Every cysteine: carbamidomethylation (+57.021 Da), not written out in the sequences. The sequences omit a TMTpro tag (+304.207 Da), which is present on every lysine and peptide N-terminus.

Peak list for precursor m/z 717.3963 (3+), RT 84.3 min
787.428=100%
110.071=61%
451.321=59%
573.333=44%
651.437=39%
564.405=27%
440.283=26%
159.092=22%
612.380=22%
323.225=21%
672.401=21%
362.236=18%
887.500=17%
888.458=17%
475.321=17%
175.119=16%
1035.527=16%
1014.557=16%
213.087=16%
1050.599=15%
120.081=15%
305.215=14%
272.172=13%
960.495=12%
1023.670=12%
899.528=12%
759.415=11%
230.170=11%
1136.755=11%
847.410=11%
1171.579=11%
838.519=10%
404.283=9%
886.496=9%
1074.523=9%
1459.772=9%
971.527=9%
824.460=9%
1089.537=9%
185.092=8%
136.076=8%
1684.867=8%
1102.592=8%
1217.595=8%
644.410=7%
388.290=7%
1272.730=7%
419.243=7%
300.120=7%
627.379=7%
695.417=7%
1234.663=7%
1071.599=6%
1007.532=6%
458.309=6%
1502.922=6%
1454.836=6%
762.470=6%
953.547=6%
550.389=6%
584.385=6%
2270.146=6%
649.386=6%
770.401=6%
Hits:
1. GPNVDVQSPDWSLK - 0.99
Chemical formula: C84[13C]14H154N20[15N]4O29; Calculated mass: 2149.1665 Da; Mass error: +0.3 ppm; Explained intensity: 40%; From protein: AHNAK nucleoprotein (Ahnak, A0ABK0LFP9); Position in protein: 1135-1148; Taxon: Rattus norvegicus; Observed mass: 2149.167 Da
Ions assigned:
787.428=100% = b5
110.071=61% = ?
451.321=59% = y1
573.333=44% = b3
651.437=39% = y3
564.405=27% = y2
440.283=26% = ?
159.092=22% = Imm-W
612.380=22% = ?
323.225=21% = ?
672.401=21% = b4
362.236=18% = b1
887.500=17% = ?
888.458=17% = ?
475.321=17% = ?
175.119=16% = ?
1035.527=16% = ?
1014.557=16% = b7
213.087=16% = ?
1050.599=15% = ?
120.081=15% = ?
305.215=14% = cleaved tag
272.172=13% = ?
960.495=12% = ?
1023.670=12% = ?
899.528=12% = ?
759.415=11% = ?
230.170=11% = ?
1136.755=11% = ?
847.410=11% = ?
1171.579=11% = ?
838.519=10% = ?
404.283=9% = ?
886.496=9% = b6
1074.523=9% = ?
1459.772=9% = ?
971.527=9% = ?
824.460=9% = ?
1089.537=9% = ?
185.092=8% = ?
136.076=8% = ?
1684.867=8% = ?
1102.592=8% = ?
1217.595=8% = ?
644.410=7% = a4
388.290=7% = ?
1272.730=7% = ?
419.243=7% = ?
300.120=7% = int. SPD
627.379=7% = ?
695.417=7% = ?
1234.663=7% = ?
1071.599=6% = ?
1007.532=6% = ?
458.309=6% = ?
1502.922=6% = ?
1454.836=6% = ?
762.470=6% = ?
953.547=6% = ?
550.389=6% = ?
584.385=6% = ?
2270.146=6% = ?
649.386=6% = ?
770.401=6% = b5-NH3

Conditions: The sample was sourced from Rattus norvegicus. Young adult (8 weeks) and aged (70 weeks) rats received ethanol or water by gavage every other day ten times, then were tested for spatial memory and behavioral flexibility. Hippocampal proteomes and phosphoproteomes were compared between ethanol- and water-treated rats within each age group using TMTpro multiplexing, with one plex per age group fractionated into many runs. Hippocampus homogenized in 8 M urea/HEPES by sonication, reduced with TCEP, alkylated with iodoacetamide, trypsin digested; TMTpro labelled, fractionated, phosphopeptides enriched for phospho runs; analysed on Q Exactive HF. The sample: material: hippocampus; time: young adult (8 weeks old at start); tmt mix: ethanol gavage and water gavage rats; fraction: 2. The peptides result from digestion with trypsin. The spectra were recorded on Q Exactive HF.